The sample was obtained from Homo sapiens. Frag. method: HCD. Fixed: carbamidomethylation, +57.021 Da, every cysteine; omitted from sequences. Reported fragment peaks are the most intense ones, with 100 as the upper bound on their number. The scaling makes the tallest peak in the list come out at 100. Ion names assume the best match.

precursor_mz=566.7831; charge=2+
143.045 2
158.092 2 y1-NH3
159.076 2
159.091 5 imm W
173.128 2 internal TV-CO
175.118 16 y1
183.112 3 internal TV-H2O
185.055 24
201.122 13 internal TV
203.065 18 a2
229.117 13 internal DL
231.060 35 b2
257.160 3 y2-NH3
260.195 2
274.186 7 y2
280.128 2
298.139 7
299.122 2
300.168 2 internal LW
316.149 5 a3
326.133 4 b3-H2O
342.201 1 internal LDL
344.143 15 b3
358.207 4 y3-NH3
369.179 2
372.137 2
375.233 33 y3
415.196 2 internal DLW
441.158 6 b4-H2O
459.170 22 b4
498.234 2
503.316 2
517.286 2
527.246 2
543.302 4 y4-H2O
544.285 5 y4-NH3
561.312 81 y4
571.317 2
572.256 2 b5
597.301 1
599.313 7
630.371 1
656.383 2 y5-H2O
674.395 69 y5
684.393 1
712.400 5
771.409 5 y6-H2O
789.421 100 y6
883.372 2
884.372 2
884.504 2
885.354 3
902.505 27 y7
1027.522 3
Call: DDLDLWTVR
Reliability: firm
Chemical formula: C50H77N13O17
Monoisotopic mass: 1131.5560 Da
Cleavages seen: 7 of 8
Source protein: Stromal cell-derived factor 2-like protein 1 (SDF2L1, Q9HCN8)
Residues: 140-148
Taxon: Homo sapiens
Residues the ladder does not order: none